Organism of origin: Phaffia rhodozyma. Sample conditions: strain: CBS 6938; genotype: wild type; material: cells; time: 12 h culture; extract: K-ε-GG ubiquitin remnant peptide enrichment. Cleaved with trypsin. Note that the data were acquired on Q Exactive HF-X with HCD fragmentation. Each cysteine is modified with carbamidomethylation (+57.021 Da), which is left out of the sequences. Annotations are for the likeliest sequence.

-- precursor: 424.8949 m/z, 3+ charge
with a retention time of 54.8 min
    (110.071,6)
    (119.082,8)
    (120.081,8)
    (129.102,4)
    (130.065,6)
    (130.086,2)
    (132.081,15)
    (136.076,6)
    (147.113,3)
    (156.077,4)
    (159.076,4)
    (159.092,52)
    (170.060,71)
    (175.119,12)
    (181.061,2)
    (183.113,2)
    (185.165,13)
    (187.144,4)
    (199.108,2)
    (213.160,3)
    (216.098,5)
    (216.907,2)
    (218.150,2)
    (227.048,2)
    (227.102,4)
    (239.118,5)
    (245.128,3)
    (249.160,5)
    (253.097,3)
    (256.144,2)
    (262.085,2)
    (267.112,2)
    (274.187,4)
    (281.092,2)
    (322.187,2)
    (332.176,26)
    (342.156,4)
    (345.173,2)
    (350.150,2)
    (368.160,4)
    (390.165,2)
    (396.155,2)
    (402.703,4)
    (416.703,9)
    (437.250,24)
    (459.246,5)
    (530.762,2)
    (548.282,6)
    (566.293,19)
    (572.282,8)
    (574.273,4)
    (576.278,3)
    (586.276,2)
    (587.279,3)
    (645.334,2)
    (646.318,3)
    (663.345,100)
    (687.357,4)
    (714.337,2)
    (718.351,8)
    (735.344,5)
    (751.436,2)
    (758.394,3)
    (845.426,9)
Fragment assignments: a2 = 185.17; y1 = 175.12; y7 = 845.43; immonium F = 120.08; immonium H = 110.07; y3 = 459.25; y5 = 687.36; y4 = 574.27; b2 = 213.16; y6 = 758.39; y9²⁺ = 530.76; y2 = 322.19
Likeliest peptide: VISQSALDHFR - fairly high
Modifications: none
Formula: C56H89N17O17
Share of listed intensity explained: 13%
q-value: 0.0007
Protein match: Nucleolar GTP-binding protein 2 (A0A0F7SRX9)
Protein positions: 93-103
Residues the ladder does not order: V1-I2, S3-Q4